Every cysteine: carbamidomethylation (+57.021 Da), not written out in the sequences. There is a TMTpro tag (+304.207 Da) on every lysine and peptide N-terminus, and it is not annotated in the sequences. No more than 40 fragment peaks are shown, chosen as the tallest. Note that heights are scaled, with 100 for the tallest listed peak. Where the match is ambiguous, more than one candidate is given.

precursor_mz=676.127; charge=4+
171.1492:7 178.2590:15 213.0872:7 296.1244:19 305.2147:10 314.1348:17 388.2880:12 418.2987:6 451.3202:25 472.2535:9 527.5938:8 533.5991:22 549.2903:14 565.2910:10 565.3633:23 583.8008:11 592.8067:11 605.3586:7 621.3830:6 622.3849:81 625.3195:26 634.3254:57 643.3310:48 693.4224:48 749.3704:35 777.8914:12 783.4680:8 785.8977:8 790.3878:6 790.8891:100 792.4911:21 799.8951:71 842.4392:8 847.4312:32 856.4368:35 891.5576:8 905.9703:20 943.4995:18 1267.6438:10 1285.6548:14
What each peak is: 213.0872 = internal PD | 296.1244 = internal TPD-18 | 305.2147 = intact tag | 314.1348 = internal TPD | 418.2987 = b1 | 451.3202 = y1 | 472.2535 = b5^2 | 549.2903 = b7^2 | 565.3633 = y2 | 583.8008 = b8-18^2 | 592.8067 = b8^2 | 605.3586 = y3-17 | 622.3849 = y3 | 634.3254 = b9-18^2 | 643.3310 = b9^2 | 693.4224 = y4 | 749.3704 = b11^2 | 783.4680 = b4 | 790.8891 = b12-18^2 | 792.4911 = y5 | 799.8951 = b12^2 | 847.4312 = b13-18^2 | 856.4368 = b13^2 | 891.5576 = y6 | 905.9703 = b14^2 | 943.4995 = b5 | 1267.6438 = b9-18 | 1285.6548 = b9
Candidates: {"IHLDCPGSTPDTIVVVAGNK": "firm, 99%"}
Theoretical neutral mass: 2700.4766 Da | Share of listed intensity explained: 85% | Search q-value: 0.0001 | Species: Mus musculus | Measured neutral mass: 2700.479 Da

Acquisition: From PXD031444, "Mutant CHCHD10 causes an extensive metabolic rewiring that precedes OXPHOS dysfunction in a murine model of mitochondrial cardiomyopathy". The specimen is from Mus musculus. Conditions of this sample: material: heart. Protein cleavage by trypsin. Spectra were recorded on Orbitrap Fusion Lumos using HCD fragmentation.